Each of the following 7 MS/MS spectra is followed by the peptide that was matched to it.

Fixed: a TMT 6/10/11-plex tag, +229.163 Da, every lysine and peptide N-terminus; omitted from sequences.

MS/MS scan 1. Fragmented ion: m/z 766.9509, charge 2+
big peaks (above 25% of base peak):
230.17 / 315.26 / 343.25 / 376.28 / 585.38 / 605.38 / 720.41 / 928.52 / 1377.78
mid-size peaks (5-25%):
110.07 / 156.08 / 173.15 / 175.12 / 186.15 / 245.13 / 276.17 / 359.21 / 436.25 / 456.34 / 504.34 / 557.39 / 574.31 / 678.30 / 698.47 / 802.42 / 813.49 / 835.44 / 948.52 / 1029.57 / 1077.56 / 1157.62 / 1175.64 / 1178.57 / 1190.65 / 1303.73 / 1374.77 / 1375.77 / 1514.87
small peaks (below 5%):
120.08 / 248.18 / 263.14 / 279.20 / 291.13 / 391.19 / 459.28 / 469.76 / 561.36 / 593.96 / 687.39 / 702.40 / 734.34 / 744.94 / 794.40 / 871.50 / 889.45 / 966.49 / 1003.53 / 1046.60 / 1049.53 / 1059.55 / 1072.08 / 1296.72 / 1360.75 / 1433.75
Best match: LIELDDTQK
Conf.: 0.99
Peaks accounted for:
376.28	y1
504.34	y2
605.38	y3
720.41	y4
835.44	y5
948.52	y6
1077.56	y7
1190.65	y8
343.25	b1
456.34	b2
585.38	b3
698.47	b4
813.49	b5
928.52	b6
1029.57	b7
1157.62	b8
702.40	y4-H2O
1059.55	y7-H2O
315.26	a1
557.39	a3
230.17	cleaved tag

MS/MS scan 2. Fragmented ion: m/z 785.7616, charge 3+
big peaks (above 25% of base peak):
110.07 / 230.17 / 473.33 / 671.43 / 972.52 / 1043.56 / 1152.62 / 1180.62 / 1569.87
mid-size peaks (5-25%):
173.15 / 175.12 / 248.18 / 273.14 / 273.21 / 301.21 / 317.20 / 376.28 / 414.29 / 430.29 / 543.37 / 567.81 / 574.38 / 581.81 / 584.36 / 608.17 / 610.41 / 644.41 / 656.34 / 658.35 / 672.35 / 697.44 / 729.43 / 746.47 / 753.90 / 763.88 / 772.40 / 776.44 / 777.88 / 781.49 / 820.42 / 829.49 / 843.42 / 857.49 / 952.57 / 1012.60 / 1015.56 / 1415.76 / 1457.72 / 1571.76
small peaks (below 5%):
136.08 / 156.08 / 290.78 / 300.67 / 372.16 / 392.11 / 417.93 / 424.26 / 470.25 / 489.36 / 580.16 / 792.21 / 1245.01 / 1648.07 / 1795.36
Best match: SLLEGQDAHYNNLPTPK
Conf.: 0.99
Peaks accounted for:
376.28	y1
473.33	y2
574.38	y3
671.43	y4
1012.60	y7
317.20	b1
430.29	b2
543.37	b3
729.43	b5
857.49	b6
972.52	b7
1043.56	b8
1180.62	b9
672.35	b10^2
1457.72	b11
1571.76	b12
581.81	b9-H2O^2
829.49	a6
1015.56	a8
1152.62	a9
372.16	int. AHY
110.07	imm. H
136.08	imm. Y
230.17	cleaved tag

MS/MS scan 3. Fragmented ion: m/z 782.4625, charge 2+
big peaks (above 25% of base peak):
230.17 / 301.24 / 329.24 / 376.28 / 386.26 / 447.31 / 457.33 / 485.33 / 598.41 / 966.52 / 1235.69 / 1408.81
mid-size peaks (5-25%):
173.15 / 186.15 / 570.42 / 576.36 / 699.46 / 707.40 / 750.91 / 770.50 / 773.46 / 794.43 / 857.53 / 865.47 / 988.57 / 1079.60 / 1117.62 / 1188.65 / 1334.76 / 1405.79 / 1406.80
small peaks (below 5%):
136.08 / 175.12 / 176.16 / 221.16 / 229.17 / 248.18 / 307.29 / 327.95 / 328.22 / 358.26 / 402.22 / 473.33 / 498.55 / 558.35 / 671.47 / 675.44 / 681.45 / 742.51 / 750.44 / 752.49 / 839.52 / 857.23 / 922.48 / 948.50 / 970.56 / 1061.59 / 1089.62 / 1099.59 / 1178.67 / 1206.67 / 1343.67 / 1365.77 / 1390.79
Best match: VGVLTASMEAK
Conf.: 0.99
Peaks accounted for:
376.28	y1
447.31	y2
576.36	y3
707.40	y4
794.43	y5
865.47	y6
966.52	y7
1079.60	y8
1178.67	y9
1235.69	y10
329.24	b1
386.26	b2
485.33	b3
598.41	b4
699.46	b5
770.50	b6
857.53	b7
988.57	b8
1117.62	b9
1188.65	b10
558.35	y3-H2O
948.50	y7-H2O
1061.59	y8-H2O
681.45	b5-H2O
752.49	b6-H2O
839.52	b7-H2O
970.56	b8-H2O
301.24	a1
358.26	a2
457.33	a3
570.42	a4
671.47	a5
1089.62	a9
773.46	precursor-H2O^2
230.17	cleaved tag

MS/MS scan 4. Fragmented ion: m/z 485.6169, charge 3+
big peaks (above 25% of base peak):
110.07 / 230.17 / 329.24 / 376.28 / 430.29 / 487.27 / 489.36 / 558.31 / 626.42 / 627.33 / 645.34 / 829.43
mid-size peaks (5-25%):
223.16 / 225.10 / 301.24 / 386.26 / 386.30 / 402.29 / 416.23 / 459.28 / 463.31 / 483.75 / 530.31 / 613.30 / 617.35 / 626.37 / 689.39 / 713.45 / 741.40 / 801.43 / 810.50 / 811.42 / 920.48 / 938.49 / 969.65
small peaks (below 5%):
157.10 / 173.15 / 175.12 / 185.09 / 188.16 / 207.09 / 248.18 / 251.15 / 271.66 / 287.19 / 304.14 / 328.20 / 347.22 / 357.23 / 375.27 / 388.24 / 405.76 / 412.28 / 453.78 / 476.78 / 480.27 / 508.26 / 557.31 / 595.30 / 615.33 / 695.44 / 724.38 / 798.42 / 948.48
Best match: GEAASPSHIK
Conf.: 0.99
Peaks accounted for:
376.28	y1
489.36	y2
626.42	y3
713.45	y4
357.23	y4^2
810.50	y5
405.76	y5^2
287.19	b1
416.23	b2
487.27	b3
558.31	b4
645.34	b5
829.43	b7
483.75	b8^2
695.44	y4-H2O
627.33	b5-H2O
724.38	b6-H2O
811.42	b7-H2O
948.48	b8-H2O
388.24	a2
459.28	a3
530.31	a4
617.35	a5
801.43	a7
157.10	int. SP-CO
185.09	int. SP
207.09	int. SH-H2O
223.16	int. HI-CO
225.10	int. SH
251.15	int. HI
110.07	imm. H
230.17	cleaved tag

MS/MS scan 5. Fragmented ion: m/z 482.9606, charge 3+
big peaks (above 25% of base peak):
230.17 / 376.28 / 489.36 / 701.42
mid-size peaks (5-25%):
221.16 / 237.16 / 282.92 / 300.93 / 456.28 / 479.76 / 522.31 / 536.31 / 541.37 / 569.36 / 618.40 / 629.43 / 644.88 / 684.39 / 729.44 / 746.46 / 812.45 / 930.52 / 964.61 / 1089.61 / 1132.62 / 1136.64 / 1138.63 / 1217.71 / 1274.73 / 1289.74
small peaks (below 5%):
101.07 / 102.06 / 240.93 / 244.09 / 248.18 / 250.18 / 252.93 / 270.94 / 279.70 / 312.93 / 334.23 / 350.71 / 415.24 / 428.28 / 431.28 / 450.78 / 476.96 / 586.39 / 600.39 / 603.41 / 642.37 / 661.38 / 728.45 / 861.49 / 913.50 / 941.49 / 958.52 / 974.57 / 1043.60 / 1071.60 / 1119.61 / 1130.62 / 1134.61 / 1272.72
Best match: SRLDQELK
Conf.: 0.99
Peaks accounted for:
376.28	y1
489.36	y2
618.40	y3
746.46	y4
861.49	y5
974.57	y6
237.16	b2^2
586.39	b3
701.42	b4
415.24	b5^2
958.52	b6
479.76	b6^2
1071.60	b7
536.31	b7^2
600.39	y3-H2O
728.45	y4-H2O
729.44	y4-NH3
456.28	b2-NH3
569.36	b3-NH3
684.39	b4-NH3
812.45	b5-NH3
941.49	b6-NH3
930.52	a6
1043.60	a7
476.96	precursor-H2O^3
244.09	int. DQ
101.07	imm. Q
102.06	imm. E
230.17	cleaved tag

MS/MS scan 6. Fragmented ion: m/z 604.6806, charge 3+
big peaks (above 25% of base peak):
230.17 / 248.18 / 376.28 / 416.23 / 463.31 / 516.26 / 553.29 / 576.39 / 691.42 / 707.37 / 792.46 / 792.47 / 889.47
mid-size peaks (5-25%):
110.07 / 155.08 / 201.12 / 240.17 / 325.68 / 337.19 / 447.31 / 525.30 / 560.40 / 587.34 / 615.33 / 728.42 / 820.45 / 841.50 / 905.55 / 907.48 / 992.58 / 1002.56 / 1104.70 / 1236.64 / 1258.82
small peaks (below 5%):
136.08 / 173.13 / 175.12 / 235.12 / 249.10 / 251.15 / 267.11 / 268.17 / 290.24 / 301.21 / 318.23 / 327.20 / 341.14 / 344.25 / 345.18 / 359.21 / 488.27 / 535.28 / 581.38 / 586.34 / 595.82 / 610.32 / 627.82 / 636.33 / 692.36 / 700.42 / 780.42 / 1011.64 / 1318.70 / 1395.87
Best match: ADHPGISITDLSK
Conf.: 0.99
Peaks accounted for:
376.28	y1
463.31	y2
576.39	y3
691.42	y4
792.47	y5
905.55	y6
992.58	y7
301.21	b1
416.23	b2
553.29	b3
325.68	b4^2
707.37	b5
820.45	b6
907.48	b7
1236.64	b10
535.28	b3-H2O
345.18	b5-H2O^2
889.47	b7-H2O
1002.56	b8-H2O
525.30	a3
792.46	a6
155.08	int. PG
173.13	int. IS-CO
201.12	int. IS
235.12	int. HP
268.17	int. PGI
110.07	imm. H
230.17	cleaved tag

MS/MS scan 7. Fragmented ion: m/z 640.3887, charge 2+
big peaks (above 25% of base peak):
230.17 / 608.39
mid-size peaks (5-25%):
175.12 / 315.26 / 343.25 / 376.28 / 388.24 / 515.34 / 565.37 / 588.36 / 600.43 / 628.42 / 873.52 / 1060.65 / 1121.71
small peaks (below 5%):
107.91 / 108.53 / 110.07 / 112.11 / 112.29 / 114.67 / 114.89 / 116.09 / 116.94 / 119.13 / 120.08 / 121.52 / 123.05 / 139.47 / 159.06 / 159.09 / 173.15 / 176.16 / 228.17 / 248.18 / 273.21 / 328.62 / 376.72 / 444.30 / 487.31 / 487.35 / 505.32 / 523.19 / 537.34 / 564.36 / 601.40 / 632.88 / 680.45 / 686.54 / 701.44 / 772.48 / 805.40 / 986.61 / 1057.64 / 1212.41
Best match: LTAIM[Oxidation]EK
Conf.: 0.99
Peaks accounted for:
376.28	y1
505.32	y2
343.25	b1
444.30	b2
515.34	b3
628.42	b4
487.31	y2-H2O
588.36	y3-CH4SO
701.44	y4-CH4SO
772.48	y5-CH4SO
873.52	y6-CH4SO
315.26	a1
487.35	a3
600.43	a4
608.39	precursor-CH4SO^2
230.17	cleaved tag

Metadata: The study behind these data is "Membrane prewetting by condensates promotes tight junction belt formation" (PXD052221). Sample origin: Canis lupus familiaris. Digestion protease: trypsin. Instrument of acquisition: Orbitrap Fusion Lumos.